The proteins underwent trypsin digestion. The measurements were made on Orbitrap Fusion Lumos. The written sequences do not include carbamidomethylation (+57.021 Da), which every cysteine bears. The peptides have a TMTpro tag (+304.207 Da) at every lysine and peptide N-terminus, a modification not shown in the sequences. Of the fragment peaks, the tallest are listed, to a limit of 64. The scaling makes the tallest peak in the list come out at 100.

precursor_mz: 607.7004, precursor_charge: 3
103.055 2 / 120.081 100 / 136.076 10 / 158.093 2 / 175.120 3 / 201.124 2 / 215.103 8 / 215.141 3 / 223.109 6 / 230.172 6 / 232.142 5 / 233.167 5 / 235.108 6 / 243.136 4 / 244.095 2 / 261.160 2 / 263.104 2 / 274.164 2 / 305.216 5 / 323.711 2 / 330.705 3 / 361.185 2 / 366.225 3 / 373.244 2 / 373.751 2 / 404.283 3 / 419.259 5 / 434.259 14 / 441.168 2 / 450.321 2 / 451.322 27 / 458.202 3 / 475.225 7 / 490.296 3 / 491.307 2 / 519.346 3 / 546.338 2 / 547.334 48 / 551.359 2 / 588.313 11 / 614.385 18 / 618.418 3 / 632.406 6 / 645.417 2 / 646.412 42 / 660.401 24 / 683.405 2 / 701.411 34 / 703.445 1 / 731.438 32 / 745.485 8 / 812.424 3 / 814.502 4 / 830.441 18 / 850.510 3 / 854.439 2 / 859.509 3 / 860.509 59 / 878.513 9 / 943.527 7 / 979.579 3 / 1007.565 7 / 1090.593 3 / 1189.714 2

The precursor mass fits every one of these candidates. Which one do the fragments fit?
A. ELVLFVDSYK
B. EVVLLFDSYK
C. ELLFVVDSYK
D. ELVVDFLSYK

D = ELVVDFLSYK. Matching the b and y ions to the spectrum gives 6 for A, 6 for B, 5 for C and 8 for D.

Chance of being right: 0.90
Labelled peaks: 120.081 is F immonium | 136.076 is Y immonium | 201.124 is internal LS | 215.103 is internal VD | 233.167 is internal FL-CO | 235.108 is internal DF-CO | 261.160 is internal FL | 263.104 is internal DF | 305.216 is whole tag | 434.259 is b1 | 451.322 is y1 | 519.346 is a2 | 614.385 is y2 | 618.418 is a3 | 646.412 is b3 | 683.405 is y3-H2O | 701.411 is y3 | 745.485 is b4 | 814.502 is y4 | 860.509 is b5